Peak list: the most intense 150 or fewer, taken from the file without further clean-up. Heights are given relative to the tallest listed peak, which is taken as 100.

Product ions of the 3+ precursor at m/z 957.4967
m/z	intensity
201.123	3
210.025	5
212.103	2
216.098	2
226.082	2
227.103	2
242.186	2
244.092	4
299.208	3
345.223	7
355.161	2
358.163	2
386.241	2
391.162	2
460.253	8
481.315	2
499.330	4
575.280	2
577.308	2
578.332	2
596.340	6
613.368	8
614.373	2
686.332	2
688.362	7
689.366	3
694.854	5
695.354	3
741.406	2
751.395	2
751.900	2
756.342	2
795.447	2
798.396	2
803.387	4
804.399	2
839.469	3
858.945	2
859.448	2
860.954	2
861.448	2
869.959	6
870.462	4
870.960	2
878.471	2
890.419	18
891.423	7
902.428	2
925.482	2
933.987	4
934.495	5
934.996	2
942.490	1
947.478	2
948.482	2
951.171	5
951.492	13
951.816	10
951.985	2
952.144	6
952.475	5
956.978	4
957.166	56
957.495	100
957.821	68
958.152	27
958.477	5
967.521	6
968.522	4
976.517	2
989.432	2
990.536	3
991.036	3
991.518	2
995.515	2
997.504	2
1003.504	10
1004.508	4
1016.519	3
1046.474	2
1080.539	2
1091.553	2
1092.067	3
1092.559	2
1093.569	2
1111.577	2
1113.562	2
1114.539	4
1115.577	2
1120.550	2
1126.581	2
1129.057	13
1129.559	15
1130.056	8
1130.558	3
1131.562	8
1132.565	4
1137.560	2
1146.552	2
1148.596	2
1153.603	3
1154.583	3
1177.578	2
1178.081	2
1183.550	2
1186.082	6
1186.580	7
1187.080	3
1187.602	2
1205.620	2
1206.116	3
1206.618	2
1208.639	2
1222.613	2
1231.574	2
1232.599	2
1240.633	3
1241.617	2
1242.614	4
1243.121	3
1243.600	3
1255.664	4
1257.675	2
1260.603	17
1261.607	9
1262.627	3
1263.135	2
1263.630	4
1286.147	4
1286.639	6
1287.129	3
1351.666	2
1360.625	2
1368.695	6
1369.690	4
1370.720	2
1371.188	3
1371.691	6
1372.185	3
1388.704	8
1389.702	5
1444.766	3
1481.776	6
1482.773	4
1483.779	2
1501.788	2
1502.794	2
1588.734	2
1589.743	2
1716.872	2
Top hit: KGISLNPEQWSQLKEQISDIDDAVR with an M+1 precursor [90%]
Modifications: none; Theoretical neutral mass: 2868.4618 Da; From protein: Activated RNA polymerase II transcriptional coactivator p15 (SUB1, P53999); Location: 101-125; Taxon: Homo sapiens; Stretches of unproven order: G2-I3, A23-R25
Interpreted peaks: 201.123 int IS, 212.103 int NP, 216.098 int SQ, 227.103 int PE, 242.186 int LK, 299.208 b3, 345.223 y3, 355.161 int PEQ, 386.241 b4, 460.253 y4, 481.315 b5-H2O, 499.330 b5, 575.280 y5, 577.308 b10++, 596.340 b6-NH3, 613.368 b6, 614.373 b6 isotope, 686.332 y12-NH3++, 688.362 y6, 689.366 y6 isotope, 694.854 y12++, 695.354 y12++ isotope, 751.395 y13++, 751.900 y13++ isotope, 803.387 y7, 839.469 b8, 858.945 y15++, 859.448 y15++ isotope, 860.954 b15-H2O++, 861.448 b15-NH3++, 869.959 b15++, 870.462 b15++ isotope, 870.960 b15++ 2nd isotope, 890.419 y8, 891.423 y8 isotope, 925.482 b16-NH3++, 933.987 b16++, 934.495 b16++ isotope, 934.996 b16++ 2nd isotope, 951.171 precursor-H2O+++, 951.492 precursor-NH3+++, 957.166 precursor+++, 957.495 precursor+++ isotope, 957.821 precursor+++ 2nd isotope, 958.152 precursor+++ 3rd isotope, 967.521 b9, 968.522 b9 isotope, 990.536 b17++, 991.036 b17++ isotope, 1003.504 y9, 1004.508 y9 isotope, 1080.539 y18++, 1091.553 b19++, 1113.562 y10-H2O, 1114.539 y10-NH3, 1120.550 y19-NH3++, 1129.057 y19++, 1129.559 y19++ isotope, 1130.056 y19++ 2nd isotope, 1130.558 y19++ 3rd isotope, 1131.562 y10, 1132.565 y10 isotope, 1153.603 b10, 1177.578 y20-NH3++, 1178.081 y20-NH3++ isotope, 1186.082 y20++, 1186.580 y20++ isotope, 1187.080 y20++ 2nd isotope, 1205.620 b21++, 1206.116 b21++ isotope, 1206.618 b21++ 2nd isotope, 1222.613 b11-H2O, 1240.633 b11, 1242.614 y21++, 1243.121 y21++ isotope, 1243.600 y11-NH3, 1260.603 y11, 1261.607 y11 isotope, 1286.147 y22++, 1286.639 y22++ isotope, 1287.129 y22++ 2nd isotope, 1351.666 b12-NH3, 1368.695 b12, 1369.690 b12 isotope, 1371.188 y24++, 1371.691 y24++ isotope, 1372.185 y24++ 2nd isotope, 1388.704 y12, 1389.702 y12 isotope, 1481.776 b13, 1482.773 b13 isotope, 1483.779 b13 2nd isotope, 1501.788 y13, 1502.794 y13 isotope, 1716.872 y15

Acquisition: This one is from Homo sapiens. Conditions of this sample: material: lung tissue; clinical group: lung adenocarcinoma tumor; method: nanoLC-MS/MS, Q Exactive Plus, data-dependent, label-free. Protease used: trypsin. Fragmented using HCD.